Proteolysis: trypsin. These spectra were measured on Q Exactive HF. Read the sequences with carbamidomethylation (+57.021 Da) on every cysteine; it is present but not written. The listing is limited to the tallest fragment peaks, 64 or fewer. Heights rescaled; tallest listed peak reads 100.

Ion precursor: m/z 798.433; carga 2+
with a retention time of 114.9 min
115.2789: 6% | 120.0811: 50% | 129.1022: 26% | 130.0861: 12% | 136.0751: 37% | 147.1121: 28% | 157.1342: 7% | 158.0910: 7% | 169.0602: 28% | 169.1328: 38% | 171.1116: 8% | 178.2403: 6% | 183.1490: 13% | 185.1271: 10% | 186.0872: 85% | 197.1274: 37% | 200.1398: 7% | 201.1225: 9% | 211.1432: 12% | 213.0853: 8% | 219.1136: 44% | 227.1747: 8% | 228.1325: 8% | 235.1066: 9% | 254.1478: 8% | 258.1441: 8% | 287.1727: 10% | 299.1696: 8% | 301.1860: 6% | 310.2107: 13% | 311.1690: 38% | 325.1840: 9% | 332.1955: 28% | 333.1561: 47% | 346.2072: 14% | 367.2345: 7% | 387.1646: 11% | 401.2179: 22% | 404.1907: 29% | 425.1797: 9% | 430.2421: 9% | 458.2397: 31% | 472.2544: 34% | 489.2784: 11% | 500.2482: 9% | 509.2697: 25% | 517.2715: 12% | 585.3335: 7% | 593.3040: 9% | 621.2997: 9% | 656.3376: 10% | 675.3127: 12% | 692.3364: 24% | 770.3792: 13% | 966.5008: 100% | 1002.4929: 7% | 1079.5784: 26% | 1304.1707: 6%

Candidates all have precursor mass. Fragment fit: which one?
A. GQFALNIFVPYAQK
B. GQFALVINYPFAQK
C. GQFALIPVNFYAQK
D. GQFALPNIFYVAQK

Choice C, GQFALIPVNFYAQK. Matched ions (b and y): 8 for A, 7 for B, 11 for C and 7 for D.

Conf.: very high
Fragment annotation: 147.1121: y1 | 346.2072: y3 | 509.2697: y4 | 656.3376: y5 | 770.3792: y6 | 966.5008: y8 | 1079.5784: y9 | 186.0872: b2 | 333.1561: b3 | 404.1907: b4 | 517.2715: b5 | 129.1022: y1-H2O | 130.0861: y1-NH3 | 258.1441: y2-NH3 | 169.0602: b2-NH3 | 387.1646: b4-NH3 | 500.2482: b5-NH3 | 158.0910: a2 | 489.2784: a5 | 157.1342: internal-AL-CO | 169.1328: internal-PV-CO | 183.1490: internal-IP-CO | 185.1271: internal-AL | 197.1274: internal-PV | 211.1432: internal-IP | 219.1136: internal-FA | 227.1747: internal-LI | 235.1066: internal-YA | 310.2107: internal-IPV | 311.1690: internal-PVN | 332.1955: internal-FAL | 425.1797: internal-NFY | 458.2397: internal-PVNF | 621.2997: internal-PVNFY | 692.3364: internal-PVNFYA | 120.0811: immonium F | 136.0751: immonium Y